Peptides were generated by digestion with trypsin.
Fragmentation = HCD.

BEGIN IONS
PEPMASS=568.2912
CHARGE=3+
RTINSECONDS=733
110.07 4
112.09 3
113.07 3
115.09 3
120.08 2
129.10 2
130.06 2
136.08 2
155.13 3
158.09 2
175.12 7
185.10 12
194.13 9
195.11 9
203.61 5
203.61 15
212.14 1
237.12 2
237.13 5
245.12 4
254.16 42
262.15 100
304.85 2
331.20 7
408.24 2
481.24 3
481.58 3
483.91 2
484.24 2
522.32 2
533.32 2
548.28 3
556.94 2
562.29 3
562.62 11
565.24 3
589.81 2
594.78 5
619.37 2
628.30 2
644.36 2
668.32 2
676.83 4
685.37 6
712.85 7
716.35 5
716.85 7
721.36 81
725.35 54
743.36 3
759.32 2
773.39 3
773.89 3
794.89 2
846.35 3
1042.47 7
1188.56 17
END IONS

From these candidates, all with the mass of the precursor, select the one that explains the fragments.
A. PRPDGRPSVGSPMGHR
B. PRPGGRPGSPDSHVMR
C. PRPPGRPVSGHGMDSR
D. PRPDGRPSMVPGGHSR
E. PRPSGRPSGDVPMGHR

Choice C (PRPPGRPVSGHGMDSR). b and y ions with a match: 5 for A, 5 for B, 12 for C, 6 for D and 5 for E.

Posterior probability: 0.99
Peak assignments: 262.15 is y2, 721.36 is b14++, 725.35 is y14++, 254.16 is b2, 562.62 is parent-NH3+++, 195.11 is internal PP, 175.12 is y1, 712.85 is b14-NH3++, 1042.47 is y10, 331.20 is b6++, 716.85 is y14-NH3++, 716.35 is y14-H2O++, 237.13 is b2-NH3, 676.83 is y13++, 110.07 is imm H, 245.12 is y2-NH3, 846.35 is y8, 112.09 is imm R-NH3, 565.24 is y5, 562.29 is parent-H2O+++, 589.81 is b12-NH3++, 644.36 is b6-NH3, 484.24 is y14+++ 13C, 794.89 is y15-NH3++, 483.91 is y14+++, 668.32 is y13-NH3++, 759.32 is y7, 408.24 is internal RPPG, 158.09 is y1-NH3, 628.30 is y12++